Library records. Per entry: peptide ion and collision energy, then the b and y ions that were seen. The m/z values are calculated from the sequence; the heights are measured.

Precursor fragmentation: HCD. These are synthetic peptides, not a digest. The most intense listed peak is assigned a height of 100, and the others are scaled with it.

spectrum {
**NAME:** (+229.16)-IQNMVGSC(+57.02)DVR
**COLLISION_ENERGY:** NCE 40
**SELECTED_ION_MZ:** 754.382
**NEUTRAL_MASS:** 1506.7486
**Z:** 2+
M/Z Relative Annotation
175.12 24 y1
274.19 100 y2
343.25 21 b1
389.21 1 y3
471.31 12 b2
585.36 18 b3
636.28 1 y5
693.30 5 y6
716.40 20 b4
792.37 4 y7
815.46 11 b5
872.49 5 b6
923.41 3 y8
959.52 3 b7
1037.45 5 y9
1165.51 9 y10
1234.58 13 b9
1333.64 2 b10
}

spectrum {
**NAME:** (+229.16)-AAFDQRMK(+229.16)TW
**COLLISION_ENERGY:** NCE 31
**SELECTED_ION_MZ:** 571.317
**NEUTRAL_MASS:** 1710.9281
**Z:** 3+
M/Z Relative Annotation
301.21 2 b1
372.24 3 b2
459.75 1 b6²⁺
519.31 3 b3
539.81 100 y6²⁺
634.34 65 b4
663.40 2 y3
706.37 2 y9²⁺
794.44 4 y4
}

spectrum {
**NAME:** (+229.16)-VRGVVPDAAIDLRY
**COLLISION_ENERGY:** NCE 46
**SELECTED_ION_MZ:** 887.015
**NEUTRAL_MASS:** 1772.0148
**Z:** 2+
M/Z Relative Annotation
182.08 4 y1
329.24 28 b1
338.18 12 y2
451.27 100 y3
476.79 77 b7²⁺
485.34 14 b2
512.31 24 b8²⁺
542.36 8 b3
547.83 11 b9²⁺
566.29 2 y4
604.37 1 b10²⁺
641.43 8 b4
661.89 5 b11²⁺
740.50 11 b5
821.45 12 y7
952.58 39 b7
1023.61 6 b8
1033.53 2 y9
1094.65 5 b9
1322.76 6 b11
}

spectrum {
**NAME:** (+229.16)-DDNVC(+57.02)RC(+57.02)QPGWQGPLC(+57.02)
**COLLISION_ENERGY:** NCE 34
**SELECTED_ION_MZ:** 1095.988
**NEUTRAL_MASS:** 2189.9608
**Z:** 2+
M/Z Relative Annotation
179.05 69 y1
292.13 27 y2
345.20 56 b1
389.19 62 y3
446.21 57 y4
460.22 100 b2
574.27 49 y5
639.28 20 b8²⁺
673.34 29 b4
687.81 7 b9²⁺
716.32 45 b10²⁺
760.34 3 y6
809.36 38 y13²⁺
817.37 2 y7
833.37 15 b5
873.39 63 b12²⁺
901.90 48 b13²⁺
914.42 33 y8
950.43 14 b14²⁺
989.47 10 b6
1006.97 19 b15²⁺
1042.48 3 y9
1149.50 12 b7
1277.56 25 b8
1358.61 5 y11
1431.63 9 b10
1518.64 7 y12
1617.71 10 y13
1731.75 14 y14
1745.77 7 b12
1802.79 4 b13
1846.78 6 y15
}

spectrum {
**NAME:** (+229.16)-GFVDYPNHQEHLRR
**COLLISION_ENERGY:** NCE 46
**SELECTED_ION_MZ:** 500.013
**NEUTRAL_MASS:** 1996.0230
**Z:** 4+
M/Z Relative Annotation
175.12 54 y1
287.19 41 b1
291.19 5 y4²⁺
325.85 2 y7³⁺
331.22 7 y2
355.71 1 y5²⁺
419.74 7 y6²⁺
434.26 75 b2
444.30 1 y3
488.27 10 y7²⁺
533.33 28 b3
545.29 9 y8²⁺
581.36 5 y4
593.81 8 y9²⁺
648.36 100 b4
710.41 2 y5
811.42 4 b5
838.46 2 y6
}

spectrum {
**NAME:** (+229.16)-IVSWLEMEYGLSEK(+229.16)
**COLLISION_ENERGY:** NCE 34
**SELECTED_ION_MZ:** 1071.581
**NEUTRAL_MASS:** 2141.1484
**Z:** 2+
M/Z Relative Annotation
343.25 100 b1
376.28 58 y1
442.32 86 b2
505.32 23 y2
529.35 53 b3
592.35 47 y3
705.43 15 y4
715.43 42 b4
762.46 49 y5
828.52 45 b5
925.52 43 y6
957.56 47 b6
1054.56 24 y7
1088.60 18 b7
1185.60 25 y8
1217.64 24 b8
1314.64 24 y9
1380.71 9 b9
1427.73 16 y10
1437.73 6 b10
1550.81 4 b11
1613.81 7 y11
1700.84 10 y12
1799.91 6 y13
}

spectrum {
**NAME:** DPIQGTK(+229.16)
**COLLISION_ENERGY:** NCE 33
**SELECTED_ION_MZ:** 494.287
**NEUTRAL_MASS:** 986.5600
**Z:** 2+
M/Z Relative Annotation
213.09 36 b2
326.17 25 b3
331.71 5 y4²⁺
376.28 17 y1
436.77 8 y6²⁺
454.23 13 b4
477.32 16 y2
511.25 2 b5
534.34 100 y3
662.40 80 y4
775.49 13 y5
}

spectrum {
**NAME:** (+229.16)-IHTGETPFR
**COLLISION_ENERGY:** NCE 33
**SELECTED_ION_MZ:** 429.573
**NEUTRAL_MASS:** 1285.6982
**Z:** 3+
M/Z Relative Annotation
175.12 37 y1
210.12 19 y3²⁺
240.66 70 b2²⁺
260.65 5 y4²⁺
291.18 27 b3²⁺
319.69 24 b4²⁺
322.19 11 y2
343.25 89 b1
384.22 29 b5²⁺
419.24 100 y3
434.74 11 b6²⁺
472.73 3 y8²⁺
480.31 72 b2
483.27 2 b7²⁺
520.29 53 y4
581.36 4 b3
638.38 4 b4
649.33 25 y5
706.35 58 y6
767.42 3 b5
807.40 17 y7
}

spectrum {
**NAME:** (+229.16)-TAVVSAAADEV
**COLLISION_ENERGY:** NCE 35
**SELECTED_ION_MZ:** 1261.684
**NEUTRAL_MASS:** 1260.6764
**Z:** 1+
M/Z Relative Annotation
331.22 24 b1
402.26 80 b2
501.32 100 b3
600.39 49 b4
687.42 47 b5
758.46 27 b6
829.50 22 b7
900.54 6 b8
1015.56 11 b9
1144.60 3 b10
}

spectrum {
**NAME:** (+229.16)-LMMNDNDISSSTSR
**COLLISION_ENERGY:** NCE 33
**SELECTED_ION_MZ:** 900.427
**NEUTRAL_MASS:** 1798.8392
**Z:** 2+
M/Z Relative Annotation
175.12 23 y1
343.25 70 b1
474.29 48 b2
537.26 4 y5
605.34 27 b3
624.29 13 y6
719.38 19 b4
737.38 100 y7
834.41 45 b5
948.45 12 b6
966.45 64 y9
1063.47 96 b7
1081.48 11 y10
1176.56 16 b8
1195.52 25 y11
1263.59 6 b9
1326.56 24 y12
1350.62 5 b10
1457.60 42 y13
1625.73 13 b13
}

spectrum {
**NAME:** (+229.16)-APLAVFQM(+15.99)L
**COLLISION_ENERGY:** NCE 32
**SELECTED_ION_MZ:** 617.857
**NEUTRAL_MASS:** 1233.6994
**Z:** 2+
M/Z Relative Annotation
132.10 1 y1
279.14 38 y2
301.21 15 b1
398.26 1 b2
407.20 5 y3
511.34 9 b3
554.26 4 y4
582.38 74 b4
681.45 100 b5
828.52 35 b6
956.58 17 b7
}

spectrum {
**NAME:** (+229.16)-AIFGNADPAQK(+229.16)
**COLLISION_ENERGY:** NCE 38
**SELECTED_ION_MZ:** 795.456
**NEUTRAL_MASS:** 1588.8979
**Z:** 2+
M/Z Relative Annotation
301.21 70 b1
376.28 29 y1
414.29 46 b2
504.33 15 y2
561.36 15 b3
575.37 6 y3
618.38 8 b4
672.42 100 y4
732.42 10 b5
787.45 9 y5
803.46 6 b6
858.49 3 y6
918.49 36 b7
972.53 2 y7
1029.55 5 y8
1086.58 2 b9
1176.62 5 y9
1214.64 1 b10
1289.71 2 y10
}

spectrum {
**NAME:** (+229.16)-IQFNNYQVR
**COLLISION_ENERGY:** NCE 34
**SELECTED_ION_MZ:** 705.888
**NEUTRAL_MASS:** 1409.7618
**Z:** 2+
M/Z Relative Annotation
175.12 72 y1
274.19 10 y2
343.25 100 b1
471.31 60 b2
565.31 9 y4
618.38 20 b3
679.35 12 y5
732.42 27 b4
793.40 17 y6
846.47 54 b5
940.46 40 y7
1009.53 38 b6
1068.52 98 y8
1137.59 45 b7
1236.66 22 b8
}